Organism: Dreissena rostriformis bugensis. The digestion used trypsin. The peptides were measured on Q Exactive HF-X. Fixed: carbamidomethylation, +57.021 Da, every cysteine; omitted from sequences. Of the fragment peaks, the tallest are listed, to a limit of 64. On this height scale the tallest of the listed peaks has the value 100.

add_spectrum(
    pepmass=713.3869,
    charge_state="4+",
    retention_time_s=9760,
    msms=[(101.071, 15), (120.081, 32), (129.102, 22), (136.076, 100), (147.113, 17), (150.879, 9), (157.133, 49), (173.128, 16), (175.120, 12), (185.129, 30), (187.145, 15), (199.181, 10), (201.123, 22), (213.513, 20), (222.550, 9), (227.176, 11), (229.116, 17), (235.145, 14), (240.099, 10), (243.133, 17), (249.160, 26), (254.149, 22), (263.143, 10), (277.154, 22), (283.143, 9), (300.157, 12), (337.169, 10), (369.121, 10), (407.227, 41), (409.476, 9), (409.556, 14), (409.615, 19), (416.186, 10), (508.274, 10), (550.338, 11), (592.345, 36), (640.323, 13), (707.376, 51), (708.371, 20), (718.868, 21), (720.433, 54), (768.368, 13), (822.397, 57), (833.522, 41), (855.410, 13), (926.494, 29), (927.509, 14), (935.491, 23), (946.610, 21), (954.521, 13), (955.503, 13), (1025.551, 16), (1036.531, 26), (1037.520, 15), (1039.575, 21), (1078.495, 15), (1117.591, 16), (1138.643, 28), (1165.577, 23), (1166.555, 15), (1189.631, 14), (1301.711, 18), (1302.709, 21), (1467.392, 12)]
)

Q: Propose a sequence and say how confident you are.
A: LADLIERDIVYIASLETLDN(+0.98)GKPYK
How sure: 99%

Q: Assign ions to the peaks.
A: 136.076: immonium Y, 822.397: y7, 707.376: y6, 157.133: a2, 407.227: y3, 592.345: y5, 185.129: b2, 926.494: b8, 1138.643: b10, 1036.531: y9, 249.160: int. YI-CO, 1165.577: y10, 935.491: y8, 201.123: int. SL, 129.102: y1-H2O, 277.154: int. YI, 718.868: y13²⁺, 1302.709: b11 13C, 1039.575: b9, 1301.711: b11, 243.133: int. IE, 229.116: int. DL, 147.113: y1, 173.128: int. SL-CO, 300.157: b3, 227.176: int. LI, 199.181: int. LI-CO

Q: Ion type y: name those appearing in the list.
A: y1, y3, y5, y6, y7, y8, y9, y10 and y13.

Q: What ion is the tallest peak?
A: The ion immonium Y gives the peak at m/z 136.076; it corresponds to the immonium ion of tyrosine.

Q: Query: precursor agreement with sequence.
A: By calculation the m/z is 713.3838, which means an error of +4.3 ppm.

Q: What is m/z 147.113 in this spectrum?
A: m/z: 147.113 | Ion: y1 | Description: the last residue (K), charge 1+